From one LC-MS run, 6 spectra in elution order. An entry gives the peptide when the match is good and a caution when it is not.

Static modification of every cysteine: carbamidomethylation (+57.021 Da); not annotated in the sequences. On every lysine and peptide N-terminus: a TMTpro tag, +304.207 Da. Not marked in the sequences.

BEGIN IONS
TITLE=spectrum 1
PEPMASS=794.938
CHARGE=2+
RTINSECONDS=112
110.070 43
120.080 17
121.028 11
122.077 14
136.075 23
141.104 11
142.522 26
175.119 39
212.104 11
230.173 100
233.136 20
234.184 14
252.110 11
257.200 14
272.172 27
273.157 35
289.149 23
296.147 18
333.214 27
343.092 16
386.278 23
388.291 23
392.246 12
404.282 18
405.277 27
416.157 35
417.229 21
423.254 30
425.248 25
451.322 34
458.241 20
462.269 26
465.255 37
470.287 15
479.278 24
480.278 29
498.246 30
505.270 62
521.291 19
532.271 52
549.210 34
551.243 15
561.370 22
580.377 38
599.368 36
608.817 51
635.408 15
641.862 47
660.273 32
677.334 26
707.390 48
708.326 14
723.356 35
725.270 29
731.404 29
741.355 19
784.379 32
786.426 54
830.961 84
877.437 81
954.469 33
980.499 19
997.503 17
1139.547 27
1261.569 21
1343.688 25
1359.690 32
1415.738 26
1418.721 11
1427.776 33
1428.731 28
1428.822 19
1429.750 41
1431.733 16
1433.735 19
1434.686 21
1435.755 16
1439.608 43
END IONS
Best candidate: SSLDGSESAK (0.70)
Peak labels: 392.25 = b1; 451.32 = y1; 479.28 = b2; 707.39 = b4; 786.43 = precursor-NH3²⁺; 980.50 = b7; 997.50 = y7

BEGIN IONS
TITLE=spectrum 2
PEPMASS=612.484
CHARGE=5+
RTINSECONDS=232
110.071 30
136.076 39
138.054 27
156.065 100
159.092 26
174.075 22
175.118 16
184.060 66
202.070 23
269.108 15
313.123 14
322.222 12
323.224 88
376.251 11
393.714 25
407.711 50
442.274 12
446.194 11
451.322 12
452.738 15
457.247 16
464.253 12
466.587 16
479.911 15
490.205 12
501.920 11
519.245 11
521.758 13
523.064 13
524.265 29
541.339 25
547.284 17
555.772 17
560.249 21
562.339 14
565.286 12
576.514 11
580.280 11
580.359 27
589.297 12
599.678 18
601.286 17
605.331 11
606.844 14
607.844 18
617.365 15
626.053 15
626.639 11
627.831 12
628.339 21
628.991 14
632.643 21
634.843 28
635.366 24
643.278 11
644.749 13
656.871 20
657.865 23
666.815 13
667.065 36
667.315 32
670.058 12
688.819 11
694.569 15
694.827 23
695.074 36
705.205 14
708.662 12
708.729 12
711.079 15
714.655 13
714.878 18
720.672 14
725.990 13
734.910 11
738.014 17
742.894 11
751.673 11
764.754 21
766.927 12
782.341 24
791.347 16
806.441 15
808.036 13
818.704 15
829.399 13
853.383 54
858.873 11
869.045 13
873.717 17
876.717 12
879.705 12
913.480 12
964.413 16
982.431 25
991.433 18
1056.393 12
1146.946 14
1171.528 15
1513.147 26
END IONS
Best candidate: no peptide assigned

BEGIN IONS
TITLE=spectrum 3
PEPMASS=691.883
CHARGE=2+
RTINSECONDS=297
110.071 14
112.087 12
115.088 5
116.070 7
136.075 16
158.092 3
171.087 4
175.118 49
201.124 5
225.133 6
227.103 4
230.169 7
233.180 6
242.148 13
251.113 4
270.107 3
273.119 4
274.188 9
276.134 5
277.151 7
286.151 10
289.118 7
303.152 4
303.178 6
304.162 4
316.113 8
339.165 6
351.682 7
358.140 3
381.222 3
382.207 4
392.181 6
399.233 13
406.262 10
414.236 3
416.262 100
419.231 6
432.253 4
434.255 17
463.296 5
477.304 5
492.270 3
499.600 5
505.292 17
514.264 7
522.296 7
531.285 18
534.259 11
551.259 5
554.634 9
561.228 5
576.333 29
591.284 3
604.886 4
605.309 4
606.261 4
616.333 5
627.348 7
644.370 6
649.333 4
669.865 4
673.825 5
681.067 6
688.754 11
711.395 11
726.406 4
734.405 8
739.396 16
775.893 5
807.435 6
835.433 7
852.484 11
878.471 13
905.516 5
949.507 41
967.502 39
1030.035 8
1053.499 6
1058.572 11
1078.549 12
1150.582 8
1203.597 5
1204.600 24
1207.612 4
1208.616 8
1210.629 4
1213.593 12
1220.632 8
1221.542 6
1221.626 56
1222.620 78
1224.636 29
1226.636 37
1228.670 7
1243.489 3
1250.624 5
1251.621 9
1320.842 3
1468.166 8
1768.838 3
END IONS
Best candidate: unassigned

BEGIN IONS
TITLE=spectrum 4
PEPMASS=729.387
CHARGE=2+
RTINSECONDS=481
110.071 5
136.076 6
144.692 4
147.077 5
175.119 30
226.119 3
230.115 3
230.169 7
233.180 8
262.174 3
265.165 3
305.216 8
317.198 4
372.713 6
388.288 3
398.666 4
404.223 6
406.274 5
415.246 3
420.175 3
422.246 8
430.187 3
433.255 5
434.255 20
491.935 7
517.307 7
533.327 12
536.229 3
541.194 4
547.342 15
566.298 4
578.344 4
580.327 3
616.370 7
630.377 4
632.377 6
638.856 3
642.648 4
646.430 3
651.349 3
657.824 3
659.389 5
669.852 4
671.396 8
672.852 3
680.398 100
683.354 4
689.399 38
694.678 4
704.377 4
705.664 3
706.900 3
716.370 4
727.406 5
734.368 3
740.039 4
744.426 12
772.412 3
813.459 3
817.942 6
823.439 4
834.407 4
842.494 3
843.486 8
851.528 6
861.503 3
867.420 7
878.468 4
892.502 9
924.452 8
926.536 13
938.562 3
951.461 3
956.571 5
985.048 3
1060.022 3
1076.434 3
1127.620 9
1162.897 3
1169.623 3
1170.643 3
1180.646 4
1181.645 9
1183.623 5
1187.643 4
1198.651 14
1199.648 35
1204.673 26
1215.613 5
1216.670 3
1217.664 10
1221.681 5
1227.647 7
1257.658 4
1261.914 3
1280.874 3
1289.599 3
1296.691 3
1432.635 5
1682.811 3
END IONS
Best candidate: ELS[Phospho]QVLTQR (0.95)
Peak labels: 175.12 = y1; 305.22 = intact tag; 404.22 = y3; 434.26 = b1; 517.31 = y4; 547.34 = b2; 616.37 = y5; 680.40 = precursor-H3PO4²⁺; 727.41 = y6-NH3; 744.43 = y6; 813.46 = y7-H3PO4; 843.49 = b5-H3PO4; 926.54 = y8-H3PO4; 956.57 = b6-H3PO4

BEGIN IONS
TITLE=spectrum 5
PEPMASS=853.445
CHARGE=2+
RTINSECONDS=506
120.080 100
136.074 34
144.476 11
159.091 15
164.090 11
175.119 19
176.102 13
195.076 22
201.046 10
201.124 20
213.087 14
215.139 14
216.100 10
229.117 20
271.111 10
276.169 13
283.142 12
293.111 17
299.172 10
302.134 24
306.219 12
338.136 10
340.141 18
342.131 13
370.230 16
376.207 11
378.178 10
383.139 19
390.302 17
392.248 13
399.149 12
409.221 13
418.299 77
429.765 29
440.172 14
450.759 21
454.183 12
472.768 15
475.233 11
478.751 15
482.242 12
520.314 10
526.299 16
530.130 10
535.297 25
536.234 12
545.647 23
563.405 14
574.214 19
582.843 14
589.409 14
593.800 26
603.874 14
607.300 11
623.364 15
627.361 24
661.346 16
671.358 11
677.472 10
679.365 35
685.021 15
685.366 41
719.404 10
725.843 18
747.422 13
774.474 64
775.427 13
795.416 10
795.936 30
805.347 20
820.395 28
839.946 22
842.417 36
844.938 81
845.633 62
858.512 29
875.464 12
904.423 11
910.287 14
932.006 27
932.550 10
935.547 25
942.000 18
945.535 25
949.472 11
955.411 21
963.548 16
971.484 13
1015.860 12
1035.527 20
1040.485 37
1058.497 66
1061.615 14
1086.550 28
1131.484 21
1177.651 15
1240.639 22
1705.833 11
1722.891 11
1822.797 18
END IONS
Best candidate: no confident match

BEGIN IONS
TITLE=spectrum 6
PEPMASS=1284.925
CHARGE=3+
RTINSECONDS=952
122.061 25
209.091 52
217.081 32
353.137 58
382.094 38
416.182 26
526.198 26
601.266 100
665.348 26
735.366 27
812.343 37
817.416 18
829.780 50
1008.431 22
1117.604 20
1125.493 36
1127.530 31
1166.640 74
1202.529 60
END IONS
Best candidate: unassigned

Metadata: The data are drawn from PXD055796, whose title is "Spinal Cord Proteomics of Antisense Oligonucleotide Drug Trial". Sample from Homo sapiens. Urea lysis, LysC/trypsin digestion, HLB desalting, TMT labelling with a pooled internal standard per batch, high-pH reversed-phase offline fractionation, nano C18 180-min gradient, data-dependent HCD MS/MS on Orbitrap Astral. Conditions of this sample: run type: fraction series; material: spinal cord tissue; extract: high-pH reversed-phase peptide fraction; fraction: 58. The proteins were cleaved with trypsin. Mass spectrometer: Orbitrap Astral. Fragmentation method: HCD.